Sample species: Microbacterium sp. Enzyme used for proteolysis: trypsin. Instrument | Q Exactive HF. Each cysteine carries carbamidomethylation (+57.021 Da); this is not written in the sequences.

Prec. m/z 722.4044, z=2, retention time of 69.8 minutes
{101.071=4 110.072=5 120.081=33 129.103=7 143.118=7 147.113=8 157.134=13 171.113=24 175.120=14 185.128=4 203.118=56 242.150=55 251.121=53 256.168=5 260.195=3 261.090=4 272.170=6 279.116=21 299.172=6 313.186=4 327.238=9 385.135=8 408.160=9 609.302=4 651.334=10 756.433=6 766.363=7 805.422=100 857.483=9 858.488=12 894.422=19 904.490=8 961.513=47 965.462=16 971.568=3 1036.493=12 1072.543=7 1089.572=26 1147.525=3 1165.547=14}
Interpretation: VAALQGVPVSAFER (very high)
Mods: none
Chemical formula: C65H106N18O19
Backbone bonds with an ion: 8 of 13
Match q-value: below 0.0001
Residues whose order the peaks leave open: V1-A2, P8-V9, S10-E13
Peak annotations:
- y1, 175.120
- y5, 609.302
- y7, 805.422
- y8, 904.490
- y9, 961.513
- y10, 1089.572
- b2, 171.113
- b3, 242.150
- y10-NH3, 1072.543
- a2, 143.118
- internal-AL-CO, 157.134
- internal-AL, 185.128
- internal-AAL, 256.168
- internal-LQG, 299.172
- internal-ALQ, 313.186
- imm Q, 101.071
- imm F, 120.081
Likely co-fragmented peptide: FMEAAGADFDELK [z=2] - y1 147.113, y2 260.195, b2 279.116, b3 408.160, y5 651.334, y6 766.363, y8 894.422, y9 965.462, y10 1036.493, y11 1165.547